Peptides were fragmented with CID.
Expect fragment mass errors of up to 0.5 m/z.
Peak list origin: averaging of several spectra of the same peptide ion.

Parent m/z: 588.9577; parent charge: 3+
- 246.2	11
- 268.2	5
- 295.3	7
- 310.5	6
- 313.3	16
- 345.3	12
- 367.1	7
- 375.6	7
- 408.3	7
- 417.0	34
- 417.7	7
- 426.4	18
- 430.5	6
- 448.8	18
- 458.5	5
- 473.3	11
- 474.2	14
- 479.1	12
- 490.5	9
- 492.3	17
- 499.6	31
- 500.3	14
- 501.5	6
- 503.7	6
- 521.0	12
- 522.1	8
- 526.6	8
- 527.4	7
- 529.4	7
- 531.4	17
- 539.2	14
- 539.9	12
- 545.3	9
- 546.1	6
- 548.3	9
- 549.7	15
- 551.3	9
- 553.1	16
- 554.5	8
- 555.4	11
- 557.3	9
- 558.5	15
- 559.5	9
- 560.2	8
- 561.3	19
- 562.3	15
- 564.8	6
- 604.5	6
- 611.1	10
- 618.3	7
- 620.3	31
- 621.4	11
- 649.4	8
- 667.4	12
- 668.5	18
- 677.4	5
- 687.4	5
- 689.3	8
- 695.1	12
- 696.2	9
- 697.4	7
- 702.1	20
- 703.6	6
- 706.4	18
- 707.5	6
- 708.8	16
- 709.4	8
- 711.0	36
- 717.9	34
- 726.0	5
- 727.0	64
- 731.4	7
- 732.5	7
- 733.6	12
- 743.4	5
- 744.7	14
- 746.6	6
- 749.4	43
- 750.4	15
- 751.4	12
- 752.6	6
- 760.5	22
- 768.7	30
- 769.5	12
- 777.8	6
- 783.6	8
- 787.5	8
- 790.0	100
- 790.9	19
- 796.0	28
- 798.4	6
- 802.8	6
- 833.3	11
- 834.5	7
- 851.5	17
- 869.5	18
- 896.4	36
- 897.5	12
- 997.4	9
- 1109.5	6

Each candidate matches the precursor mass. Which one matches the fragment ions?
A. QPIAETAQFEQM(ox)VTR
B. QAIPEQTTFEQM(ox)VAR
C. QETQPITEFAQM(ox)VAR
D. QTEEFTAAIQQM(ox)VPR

B, i.e. QAIPEQTTFEQM(ox)VAR. Matched b and y ions by option: 5 for A, 19 for B, 8 for C and 2 for D.

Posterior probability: 99%
Fragment matches: [(246.2, "y2"), (295.3, "b3-H2O"), (313.3, "b3"), (345.3, "y3"), (426.4, "b8-H2O^2"), (448.8, "y7^2"), (492.3, "y4"), (499.6, "y8^2"), (549.7, "y9^2"), (620.3, "y5"), (621.4, "y5 M+1"), (649.4, "b6-H2O"), (667.4, "b6"), (711.0, "b12^2"), (717.9, "y12-H2O^2"), (727.0, "y12^2"), (731.4, "y6-H2O"), (749.4, "y6"), (750.4, "y6 M+1"), (760.5, "b13^2"), (783.6, "y13^2"), (796.0, "b14^2"), (851.5, "b8-H2O"), (869.5, "b8"), (896.4, "y7"), (897.5, "y7 M+1")]